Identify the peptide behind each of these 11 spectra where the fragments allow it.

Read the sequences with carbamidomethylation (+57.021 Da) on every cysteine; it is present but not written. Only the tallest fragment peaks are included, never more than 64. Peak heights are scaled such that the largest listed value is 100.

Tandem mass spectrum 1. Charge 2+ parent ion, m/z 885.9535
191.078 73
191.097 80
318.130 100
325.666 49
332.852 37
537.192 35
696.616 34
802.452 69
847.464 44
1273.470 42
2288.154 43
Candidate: TGTGAGPERPETLELSR
Chance of being right: 60%
Fragment matches: y7 847.464

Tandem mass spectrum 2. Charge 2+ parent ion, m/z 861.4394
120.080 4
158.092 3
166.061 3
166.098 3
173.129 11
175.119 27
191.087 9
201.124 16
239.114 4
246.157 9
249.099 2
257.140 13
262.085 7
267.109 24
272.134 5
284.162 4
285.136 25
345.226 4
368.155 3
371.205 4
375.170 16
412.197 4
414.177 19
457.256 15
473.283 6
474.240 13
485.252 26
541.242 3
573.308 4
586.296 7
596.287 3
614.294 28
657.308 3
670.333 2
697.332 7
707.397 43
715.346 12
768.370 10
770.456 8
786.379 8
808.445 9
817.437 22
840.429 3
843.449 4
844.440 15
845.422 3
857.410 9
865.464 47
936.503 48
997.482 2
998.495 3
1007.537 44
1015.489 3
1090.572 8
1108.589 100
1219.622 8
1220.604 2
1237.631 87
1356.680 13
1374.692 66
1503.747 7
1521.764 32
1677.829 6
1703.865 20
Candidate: TVFHETAAGTPHQVAR
Chance of being right: 99%
Modifications: none; Molecular formula: C75H116N24O23; Intensity explained: 83%; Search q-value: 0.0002; From protein: Tyrocidine synthase 3 (tycC3, A0ABY3YY77); Residues the ladder does not order: T1-V2, P11-H12
Fragment matches: immonium F 120.080; y1-NH3 158.092; a2 173.129; y1 175.119; b2 201.124; internal-HE-CO 239.114; y2 246.157; internal-HE-H2O 249.099; internal-FH-CO 257.140; internal-HE 267.109; internal-FH 285.136; y3 345.226; internal-HET 368.155; internal-FHE 414.177; a4 457.256; y4 473.283; b4 485.252; a5 586.296; b5-H2O 596.287; b5 614.294; b6-H2O 697.332; y6 707.397; b6 715.346; b7-H2O 768.370; b7 786.379; y7 808.445; b8 857.410; y8 865.464; y9 936.503; b10-H2O 997.482; y10 1007.537; b10 1015.489; y11-H2O 1090.572; y11 1108.589; y12-H2O 1219.622; y12-NH3 1220.604; y12 1237.631; y13-H2O 1356.680; y13 1374.692; y14-H2O 1503.747; y14 1521.764

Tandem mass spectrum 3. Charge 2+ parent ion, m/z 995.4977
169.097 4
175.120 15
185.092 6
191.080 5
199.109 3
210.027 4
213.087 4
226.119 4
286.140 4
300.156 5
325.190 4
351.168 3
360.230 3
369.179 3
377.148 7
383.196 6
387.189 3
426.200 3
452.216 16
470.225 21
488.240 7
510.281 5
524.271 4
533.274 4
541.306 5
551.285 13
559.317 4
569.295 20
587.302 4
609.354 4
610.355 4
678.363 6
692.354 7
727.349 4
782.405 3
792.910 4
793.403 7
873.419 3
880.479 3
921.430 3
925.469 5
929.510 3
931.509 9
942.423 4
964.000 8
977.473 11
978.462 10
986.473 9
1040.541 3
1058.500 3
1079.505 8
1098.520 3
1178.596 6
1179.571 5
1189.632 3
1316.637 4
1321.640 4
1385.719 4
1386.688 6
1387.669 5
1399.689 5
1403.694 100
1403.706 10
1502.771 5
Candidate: SPTTTVPQVTGQDFNAAQK
Chance of being right: 99%
Modifications: none; Molecular formula: C85H136N24O31; Intensity explained: 54%; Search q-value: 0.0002; From protein: non-specific serine/threonine protein kinase (pknB1, A0ABY3Z2C0); Residues the ladder does not order: S1-P2, P7-Q8, Q12-D13, F14-K19
Fragment matches: b2 185.092; internal-PT 199.109; internal-PQ 226.119; b3 286.140; internal-PTT 300.156; internal-VPQ 325.190; b4-H2O 369.179; internal-DFN 377.148; b4 387.189; b5-H2O 470.225; b5 488.240; b6-H2O 569.295; b6 587.302; y6 678.363; y15-H2O++ 793.403; y8 921.430; y9 978.462; prec-H2O++ 986.473; y10 1079.505; y11 1178.596; y13-NH3 1386.688; y13 1403.694; y14 1502.771

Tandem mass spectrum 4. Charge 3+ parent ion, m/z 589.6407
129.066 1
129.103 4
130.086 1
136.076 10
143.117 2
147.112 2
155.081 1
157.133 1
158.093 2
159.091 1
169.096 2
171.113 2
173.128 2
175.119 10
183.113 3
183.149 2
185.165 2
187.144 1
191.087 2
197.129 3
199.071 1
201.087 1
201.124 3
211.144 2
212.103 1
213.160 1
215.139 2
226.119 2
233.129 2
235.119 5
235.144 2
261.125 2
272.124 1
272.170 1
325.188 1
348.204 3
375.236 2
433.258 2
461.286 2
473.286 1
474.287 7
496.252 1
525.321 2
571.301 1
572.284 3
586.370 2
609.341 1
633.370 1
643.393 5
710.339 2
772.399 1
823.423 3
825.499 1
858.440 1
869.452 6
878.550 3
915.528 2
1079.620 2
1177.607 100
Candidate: GAESAIAGAGLPYITGYR
Chance of being right: 90%
Modifications: none; Molecular formula: C79H123N21O25; Intensity explained: 14%; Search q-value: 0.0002; From protein: Orotate phosphoribosyltransferase (pyrE, A0ABY3Z2V2); Residues the ladder does not order: G1-A2, E3-L11, T15-Y17
Fragment matches: b2 129.066; immonium Y 136.076; y1-NH3 158.093; y1 175.119; y4 496.252; y5 609.341; y6 772.399; y7 869.452

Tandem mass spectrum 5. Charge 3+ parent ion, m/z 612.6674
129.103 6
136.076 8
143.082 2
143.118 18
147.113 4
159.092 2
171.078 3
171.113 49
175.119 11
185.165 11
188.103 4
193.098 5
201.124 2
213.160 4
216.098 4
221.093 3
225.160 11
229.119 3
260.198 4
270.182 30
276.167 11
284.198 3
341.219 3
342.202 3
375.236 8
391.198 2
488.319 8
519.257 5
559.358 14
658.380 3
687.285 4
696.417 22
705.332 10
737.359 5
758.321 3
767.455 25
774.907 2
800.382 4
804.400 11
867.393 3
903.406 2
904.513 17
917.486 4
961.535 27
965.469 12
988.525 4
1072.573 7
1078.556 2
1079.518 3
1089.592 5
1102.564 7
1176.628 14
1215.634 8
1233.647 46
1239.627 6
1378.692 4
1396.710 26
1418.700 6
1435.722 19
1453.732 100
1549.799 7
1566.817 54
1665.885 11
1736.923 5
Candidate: VAVLGYGSQGHAHALSLR
Chance of being right: 99%
Modifications: none; Molecular formula: C81H130N26O23; Intensity explained: 81%; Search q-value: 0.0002; From protein: Ketol-acid reductoisomerase (NADP(+)) (ilvC, A0ABY3YYL1); Residues the ladder does not order: none
Fragment matches: immonium Y 136.076; a2 143.118; b2 171.113; y1 175.119; internal-VL-CO 185.165; internal-SQ-CO 188.103; internal-GY-CO 193.098; internal-LS 201.124; internal-VL 213.160; internal-SQ 216.098; internal-GY 221.093; b3 270.182; internal-AVL 284.198; internal-AVLG 341.219; y3 375.236; internal-LGYG 391.198; y4 488.319; y5 559.358; y6 696.417; y7 767.455; b16++ 774.907; y8 904.513; y9 961.535; y10-NH3 1072.573; y10 1089.592; y11 1176.628; y12-H2O 1215.634; y12 1233.647; y13-H2O 1378.692; y13 1396.710; y14-H2O 1435.722; y14 1453.732; y15-NH3 1549.799; y15 1566.817; y16 1665.885; y17 1736.923

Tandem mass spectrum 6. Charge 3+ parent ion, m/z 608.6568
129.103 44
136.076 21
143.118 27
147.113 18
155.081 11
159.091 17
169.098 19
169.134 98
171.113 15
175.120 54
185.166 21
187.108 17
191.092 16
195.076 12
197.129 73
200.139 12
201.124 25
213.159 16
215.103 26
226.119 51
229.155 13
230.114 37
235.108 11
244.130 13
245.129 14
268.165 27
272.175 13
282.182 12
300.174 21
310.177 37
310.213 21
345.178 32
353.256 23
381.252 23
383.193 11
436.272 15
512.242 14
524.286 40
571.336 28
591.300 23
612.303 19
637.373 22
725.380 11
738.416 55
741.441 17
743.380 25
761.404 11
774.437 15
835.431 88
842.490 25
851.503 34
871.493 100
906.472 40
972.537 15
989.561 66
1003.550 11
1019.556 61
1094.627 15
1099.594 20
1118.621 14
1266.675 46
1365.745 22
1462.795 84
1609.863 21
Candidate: VDFPVGDDKITIFTTR
Chance of being right: 99%
Modifications: none; Molecular formula: C83H130N20O26; Intensity explained: 24%; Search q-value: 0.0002; From protein: Leucine--tRNA ligase (leuS, A0ABY3Z6D1); Residues the ladder does not order: V1-D2, G6-D7, D8-K9, F13-T15
Fragment matches: y1 175.120; a2 187.108; b2 215.103; y4 524.286; internal-PVGDDK 612.303; y5 637.373; y6 738.416; y7 851.503; y9 1094.627; y11 1266.675; y12 1365.745; y13 1462.795; y14 1609.863

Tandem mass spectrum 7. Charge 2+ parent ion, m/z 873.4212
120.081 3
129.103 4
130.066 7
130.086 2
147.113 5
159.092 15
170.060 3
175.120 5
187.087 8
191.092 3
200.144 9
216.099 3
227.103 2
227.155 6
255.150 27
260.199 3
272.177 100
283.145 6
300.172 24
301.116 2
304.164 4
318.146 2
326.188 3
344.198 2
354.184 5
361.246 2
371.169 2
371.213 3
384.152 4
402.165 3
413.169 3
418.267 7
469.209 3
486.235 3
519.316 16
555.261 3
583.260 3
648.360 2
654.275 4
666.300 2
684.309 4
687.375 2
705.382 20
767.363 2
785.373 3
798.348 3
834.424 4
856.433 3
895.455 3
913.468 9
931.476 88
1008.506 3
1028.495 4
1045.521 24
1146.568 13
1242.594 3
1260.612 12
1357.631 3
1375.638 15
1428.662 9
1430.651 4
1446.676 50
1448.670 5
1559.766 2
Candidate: WIADNTNPEGETGTLK
Chance of being right: 99%
Modifications: none; Molecular formula: C75H116N20O28; Intensity explained: 77%; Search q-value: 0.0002; From protein: NAD-dependent malic enzyme (SRIMR7_25460, A0ABY3Z5E4); Residues the ladder does not order: none
Fragment matches: y1-H2O 129.103; y1-NH3 130.086; y1 147.113; immonium W 159.092; internal-NT 216.099; internal-PE 227.103; y2 260.199; a2 272.177; b2 300.172; internal-ADN 301.116; y3 361.246; b3 371.213; internal-ADNT 402.165; internal-PEGE 413.169; y4 418.267; b4 486.235; y5 519.316; b5-NH3 583.260; y6 648.360; y7-H2O 687.375; y7 705.382; b7-NH3 798.348; y8 834.424; y9-H2O 913.468; y9 931.476; y10-NH3 1028.495; y10 1045.521; y11 1146.568; y12-H2O 1242.594; y12 1260.612; y13-H2O 1357.631; y13 1375.638; y14-H2O 1428.662; y14 1446.676; y15 1559.766

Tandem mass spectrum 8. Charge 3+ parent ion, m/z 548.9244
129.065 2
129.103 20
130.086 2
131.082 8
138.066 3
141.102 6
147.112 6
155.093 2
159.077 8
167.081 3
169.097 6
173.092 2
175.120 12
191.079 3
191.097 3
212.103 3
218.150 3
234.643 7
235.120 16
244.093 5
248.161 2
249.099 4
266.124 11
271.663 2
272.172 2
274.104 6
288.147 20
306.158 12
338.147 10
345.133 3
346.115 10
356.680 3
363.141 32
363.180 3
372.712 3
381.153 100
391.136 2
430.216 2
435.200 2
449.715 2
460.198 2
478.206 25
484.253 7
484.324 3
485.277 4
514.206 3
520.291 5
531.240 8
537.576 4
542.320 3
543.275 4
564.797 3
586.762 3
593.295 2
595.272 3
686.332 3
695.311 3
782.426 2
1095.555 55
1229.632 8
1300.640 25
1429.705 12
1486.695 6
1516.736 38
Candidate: SADAPTQDDGTAPSRR
Chance of being right: 90%
Modifications: none; Molecular formula: C64H105N23O28; Intensity explained: 13%; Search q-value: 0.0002; From protein: Arsenical pump-driving ATPase (arsA2, A0ABY3Z231); Residues the ladder does not order: S1-A2, P5-D9, G10-R15
Fragment matches: a2 131.082; b2 159.077; y1 175.120; b3 274.104; y7++ 372.712; y11-H2O++ 593.295; y13++ 686.332; y12 1300.640; y14 1486.695

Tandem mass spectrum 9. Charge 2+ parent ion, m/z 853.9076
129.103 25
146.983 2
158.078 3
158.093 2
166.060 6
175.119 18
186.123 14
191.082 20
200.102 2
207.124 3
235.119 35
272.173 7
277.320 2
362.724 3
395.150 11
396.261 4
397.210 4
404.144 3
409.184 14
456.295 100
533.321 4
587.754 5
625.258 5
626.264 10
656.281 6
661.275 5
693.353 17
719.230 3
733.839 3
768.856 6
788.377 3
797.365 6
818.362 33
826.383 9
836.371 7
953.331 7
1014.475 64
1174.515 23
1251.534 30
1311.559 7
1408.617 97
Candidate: IGKPHCPECGDPIAR
Chance of being right: 99%
Modifications: only the fixed ones; Molecular formula: C71H115N23O22S2; Intensity explained: 75%; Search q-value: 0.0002; From protein: UvrABC system protein A (uvrA4, A0ABY3Z8P0); Residues the ladder does not order: P7-E8, C9-D11, P12-A14
Fragment matches: y1-NH3 158.093; y1 175.119; internal-GK 186.123; internal-PH-CO 207.124; internal-PH 235.119; internal-PHC 395.150; b4 396.261; internal-DPIA 397.210; y4 456.295; b5 533.321; y10++ 587.754; b11++ 626.264; y11++ 656.281; b6 693.353; y13++ 768.856; y7 788.377; y14++ 797.365; y9 1014.475; y10 1174.515; b11 1251.534; y11 1311.559; y12 1408.617

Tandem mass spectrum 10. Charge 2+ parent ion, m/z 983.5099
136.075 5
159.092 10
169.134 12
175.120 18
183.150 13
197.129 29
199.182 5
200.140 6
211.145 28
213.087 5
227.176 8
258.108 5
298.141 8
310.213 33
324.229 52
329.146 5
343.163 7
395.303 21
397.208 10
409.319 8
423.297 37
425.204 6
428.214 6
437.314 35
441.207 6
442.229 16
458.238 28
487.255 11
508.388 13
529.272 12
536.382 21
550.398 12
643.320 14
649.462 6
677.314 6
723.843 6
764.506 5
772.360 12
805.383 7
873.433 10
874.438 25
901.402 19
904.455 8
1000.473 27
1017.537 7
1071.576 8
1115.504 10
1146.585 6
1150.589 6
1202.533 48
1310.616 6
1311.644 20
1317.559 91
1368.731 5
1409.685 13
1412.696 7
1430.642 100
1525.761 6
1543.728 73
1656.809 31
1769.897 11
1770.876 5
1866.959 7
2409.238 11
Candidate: VPLLLLDSDVEENAPGER
Chance of being right: 99%
Modifications: none; Molecular formula: C85H140N22O31; Intensity explained: 75%; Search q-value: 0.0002; From protein: glycogen phosphorylase (malP, A0ABY3YXX4); Residues the ladder does not order: P15-E17
Fragment matches: a2 169.134; y1 175.120; internal-PL-CO 183.150; b2 197.129; internal-LL-CO 199.182; internal-PL 211.145; internal-LL 227.176; b3 310.213; internal-PLL 324.229; a4 395.303; b4 423.297; internal-PLLL 437.314; y4-NH3 441.207; y4 458.238; a5 508.388; y5 529.272; b5 536.382; internal-PLLLL 550.398; y6 643.320; b6 649.462; y7 772.360; y8 901.402; y9 1000.473; y10 1115.504; y11 1202.533; y12 1317.559; y13 1430.642; y14 1543.728; y15 1656.809; y16 1769.897; y17 1866.959

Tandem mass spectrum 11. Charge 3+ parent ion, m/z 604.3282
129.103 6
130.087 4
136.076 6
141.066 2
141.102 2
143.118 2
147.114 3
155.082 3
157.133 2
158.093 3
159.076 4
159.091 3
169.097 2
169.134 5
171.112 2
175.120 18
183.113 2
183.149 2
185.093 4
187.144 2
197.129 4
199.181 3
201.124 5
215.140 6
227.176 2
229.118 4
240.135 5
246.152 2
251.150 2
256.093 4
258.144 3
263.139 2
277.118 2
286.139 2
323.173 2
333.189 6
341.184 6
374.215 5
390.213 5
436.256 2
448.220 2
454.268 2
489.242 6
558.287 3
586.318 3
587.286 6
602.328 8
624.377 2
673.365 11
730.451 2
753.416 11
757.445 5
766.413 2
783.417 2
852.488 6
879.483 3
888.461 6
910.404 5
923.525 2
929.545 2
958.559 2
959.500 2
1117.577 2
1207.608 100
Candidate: KPVDLAEVASQALDQAR
Chance of being right: 98%
Modifications: none; Molecular formula: C77H131N23O27; Intensity explained: 27%; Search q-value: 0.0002; Residues the ladder does not order: K1-A6, S10-Q11
Fragment matches: y1-NH3 158.093; y1 175.120; internal-VAS-H2O 240.135; y2 246.152; internal-VAS 258.144; y3 374.215; y4 489.242; y5 602.328; b6 624.377; y6 673.365; b7 753.416; b15++ 783.417; b8 852.488; y8 888.461; b9 923.525; y9 959.500

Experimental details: Biological source: Streptomyces rimosus subsp. rimosus. The digest was prepared with trypsin. The experiment used Q Exactive HF as its mass spectrometer. Note that fragments of known charge are reported as if singly charged.